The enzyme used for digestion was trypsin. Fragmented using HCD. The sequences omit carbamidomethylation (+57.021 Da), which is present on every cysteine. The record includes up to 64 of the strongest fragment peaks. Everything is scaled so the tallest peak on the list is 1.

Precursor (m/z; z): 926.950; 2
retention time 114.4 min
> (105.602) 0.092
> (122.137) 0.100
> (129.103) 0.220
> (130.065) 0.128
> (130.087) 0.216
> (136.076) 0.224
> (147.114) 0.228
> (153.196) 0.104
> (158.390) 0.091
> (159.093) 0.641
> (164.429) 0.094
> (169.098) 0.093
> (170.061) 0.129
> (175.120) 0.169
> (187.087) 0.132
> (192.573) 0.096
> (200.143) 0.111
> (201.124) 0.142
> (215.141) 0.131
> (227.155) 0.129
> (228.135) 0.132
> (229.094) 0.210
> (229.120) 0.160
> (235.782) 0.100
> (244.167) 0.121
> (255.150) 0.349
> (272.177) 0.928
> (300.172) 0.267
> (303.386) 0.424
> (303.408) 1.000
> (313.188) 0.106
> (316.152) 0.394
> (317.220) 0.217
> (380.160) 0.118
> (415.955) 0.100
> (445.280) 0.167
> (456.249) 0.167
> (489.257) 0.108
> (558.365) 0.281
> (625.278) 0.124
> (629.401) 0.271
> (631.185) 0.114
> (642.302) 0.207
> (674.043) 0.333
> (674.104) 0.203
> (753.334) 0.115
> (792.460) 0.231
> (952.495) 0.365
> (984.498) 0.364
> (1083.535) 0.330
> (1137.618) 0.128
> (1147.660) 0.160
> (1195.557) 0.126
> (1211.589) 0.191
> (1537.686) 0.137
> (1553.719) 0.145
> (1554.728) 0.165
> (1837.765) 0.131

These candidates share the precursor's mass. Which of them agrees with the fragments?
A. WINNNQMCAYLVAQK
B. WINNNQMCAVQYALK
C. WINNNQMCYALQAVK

C - WINNNQMCYALQAVK. Tally of matched b and y ions: 10 for A, 8 for B and 12 for C.

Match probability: 99%
Marked peaks: [(129.10, "y(1)-18"), (130.09, "y(1)-17"), (136.08, "imm Y"), (147.11, "y(1)"), (159.09, "imm W"), (228.14, "internal-IN"), (229.09, "internal-NN"), (272.18, "a(2)"), (300.17, "b(2)"), (313.19, "internal-ALQ"), (317.22, "y(3)"), (445.28, "y(4)"), (558.37, "y(5)"), (625.28, "b(5)-17"), (629.40, "y(6)"), (642.30, "b(5)"), (753.33, "b(6)-17"), (792.46, "y(7)"), (952.50, "y(8)"), (1083.54, "y(9)"), (1211.59, "y(10)"), (1553.72, "y(13)"), (1554.73, "y(13) iso1")]